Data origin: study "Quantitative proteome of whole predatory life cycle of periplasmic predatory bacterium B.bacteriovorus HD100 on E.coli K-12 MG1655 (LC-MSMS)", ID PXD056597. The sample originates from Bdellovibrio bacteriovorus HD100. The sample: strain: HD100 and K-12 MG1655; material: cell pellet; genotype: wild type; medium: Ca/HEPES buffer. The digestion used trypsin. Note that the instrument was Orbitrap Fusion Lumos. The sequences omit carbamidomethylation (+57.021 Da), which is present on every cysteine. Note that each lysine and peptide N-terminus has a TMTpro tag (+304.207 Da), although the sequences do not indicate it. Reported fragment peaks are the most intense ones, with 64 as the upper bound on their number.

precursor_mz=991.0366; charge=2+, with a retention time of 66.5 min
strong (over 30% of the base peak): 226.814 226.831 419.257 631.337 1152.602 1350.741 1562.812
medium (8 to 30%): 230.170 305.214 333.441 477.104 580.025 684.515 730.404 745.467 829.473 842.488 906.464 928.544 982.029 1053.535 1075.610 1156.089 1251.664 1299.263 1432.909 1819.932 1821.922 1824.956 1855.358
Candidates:
1) NPDVVVFTGNSVSSVR: high
Modifications: only the fixed ones
Calculated monoisotopic mass: 1980.0601 Da
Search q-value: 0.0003
Protein match: PhoD-like phosphatase metallophosphatase domain-containing protein (Bd2384, Q6MKK4)
Position in protein: 86-101
Neutral mass: 1980.059 Da
Ions assigned: 906.464: y_9 | 1053.535: y_10 | 1152.602: y_11 | 1251.664: y_12 | 1350.741: y_13 | 1562.812: y_15 | 419.257: b_1 | 631.337: b_3 | 730.404: b_4 | 829.473: b_5 | 928.544: b_6 | 1075.610: b_7 | 982.029: precursor-H2O 2+ | 305.214: whole tag